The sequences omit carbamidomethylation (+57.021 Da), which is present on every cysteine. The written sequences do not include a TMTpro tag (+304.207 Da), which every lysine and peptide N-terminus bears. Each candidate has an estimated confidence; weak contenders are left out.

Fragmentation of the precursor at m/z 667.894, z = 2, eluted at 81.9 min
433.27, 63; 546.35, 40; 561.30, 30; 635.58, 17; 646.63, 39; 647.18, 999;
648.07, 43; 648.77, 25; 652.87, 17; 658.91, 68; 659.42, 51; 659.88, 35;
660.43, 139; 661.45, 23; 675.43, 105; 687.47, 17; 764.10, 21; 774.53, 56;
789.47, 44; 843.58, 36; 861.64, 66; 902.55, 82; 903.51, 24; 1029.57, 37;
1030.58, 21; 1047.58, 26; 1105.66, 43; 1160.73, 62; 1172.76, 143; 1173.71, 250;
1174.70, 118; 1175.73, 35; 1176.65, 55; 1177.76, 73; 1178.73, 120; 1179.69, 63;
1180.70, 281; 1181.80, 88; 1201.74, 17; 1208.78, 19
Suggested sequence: QIEVSWLR
Probability correct: 0.99
Elemental formula: C55[13C]7H100N14[15N]2O16 | Matched intensity: 26% | Stretches of unproven order: none
Identified fragments:
* 660.43 = y5
* 675.43 = b3
* 902.55 = y7
* 658.91 = parent-H2O 2+
* 861.64 = b5
* 433.27 = b1
* 1160.73 = b7
* 774.53 = b4
* 789.47 = y6
* 546.35 = b2
* 1029.57 = b6-H2O
* 843.58 = b5-H2O
* 561.30 = y4
* 1047.58 = b6
* 903.51 = y7 13C
* 661.45 = y5 13C

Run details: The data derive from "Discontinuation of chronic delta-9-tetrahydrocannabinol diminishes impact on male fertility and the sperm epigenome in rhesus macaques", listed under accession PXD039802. Source organism: Macaca mulatta. Sample details: run type: fraction series; material: seminal fluid; mixed conditions: pre-THC, moderate THC, heavy THC and post-discontinuation samples plus pooled reference. Proteins were subjected to digestion with trypsin. Instrument = Orbitrap Fusion. MS2 resolution: low (0.5 m/z tolerance).